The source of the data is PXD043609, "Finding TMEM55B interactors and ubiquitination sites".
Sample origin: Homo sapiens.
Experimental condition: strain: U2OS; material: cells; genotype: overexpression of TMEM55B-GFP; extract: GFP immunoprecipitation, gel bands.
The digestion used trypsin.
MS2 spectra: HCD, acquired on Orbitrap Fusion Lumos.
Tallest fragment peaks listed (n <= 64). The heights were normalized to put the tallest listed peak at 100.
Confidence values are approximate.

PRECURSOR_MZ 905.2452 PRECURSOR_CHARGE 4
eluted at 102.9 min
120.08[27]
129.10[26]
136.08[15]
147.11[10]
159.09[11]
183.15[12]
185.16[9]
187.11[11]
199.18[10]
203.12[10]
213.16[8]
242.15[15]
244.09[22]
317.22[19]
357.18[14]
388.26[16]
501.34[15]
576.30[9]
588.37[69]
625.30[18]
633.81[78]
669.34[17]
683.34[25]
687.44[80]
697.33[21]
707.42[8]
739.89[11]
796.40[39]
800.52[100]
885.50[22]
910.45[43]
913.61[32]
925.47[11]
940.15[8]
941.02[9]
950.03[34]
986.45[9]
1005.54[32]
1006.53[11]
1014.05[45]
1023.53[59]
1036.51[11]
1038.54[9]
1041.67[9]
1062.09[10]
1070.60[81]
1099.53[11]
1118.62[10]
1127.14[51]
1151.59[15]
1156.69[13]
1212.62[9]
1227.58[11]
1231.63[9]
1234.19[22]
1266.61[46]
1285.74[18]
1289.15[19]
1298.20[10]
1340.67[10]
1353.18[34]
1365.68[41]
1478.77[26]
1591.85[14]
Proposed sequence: VMDTHLVNIQDVILQENLEKEDQILVSLAGLK
Chance of being right: 99%
PTMs: none
Monoisotopic mass: 3616.9386 Da
Explained intensity: 88%
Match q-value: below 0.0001
Source protein: TBC1 domain family member 5 (TBC1D5, Q92609)
Location: 612-643
Organism: Homo sapiens
Neutral mass: 3616.952 Da
Order not shown by the fragments: V1-L6, N17-L18, G30-L31
Ion assignments: y(1) at 147.11 | y(3) at 317.22 | y(4) at 388.26 | y(5) at 501.34 | y(6) at 588.37 | y(7) at 687.44 | y(8) at 800.52 | y(9) at 913.61 | y(10) at 1041.67 | y(11) at 1156.69 | y(12) at 1285.74 | y(13)++ at 707.42 | y(16)++ at 885.50 | y(17)++ at 950.03 | y(18)++ at 1014.05 | y(19)++ at 1070.60 | y(20)++ at 1127.14 | y(22)++ at 1234.19 | b(6) at 697.33 | b(7) at 796.40 | b(8) at 910.45 | b(9) at 1023.53 | b(10) at 1151.59 | b(10)++ at 576.30 | b(11) at 1266.61 | b(11)++ at 633.81 | b(12) at 1365.68 | b(12)++ at 683.34 | b(13) at 1478.77 | b(13)++ at 739.89 | b(14) at 1591.85 | b(18)++ at 1038.54 | b(21)++ at 1231.63 | b(22)++ at 1289.15 | b(23)++ at 1353.18 | b(24)+++ at 940.15 | y(1)-H2O at 129.10 | y(17)-H2O++ at 941.02 | y(18)-NH3++ at 1005.54 | y(19)-NH3++ at 1062.09 | y(20)-NH3++ at 1118.62 | b(11)-NH3++ at 625.30 | a(2) at 203.12 | internal-LV-CO at 185.16 | internal-VS at 187.11 | internal-LV at 213.16 | internal-IQ at 242.15 | internal-QD at 244.09 | internal-IQD at 357.18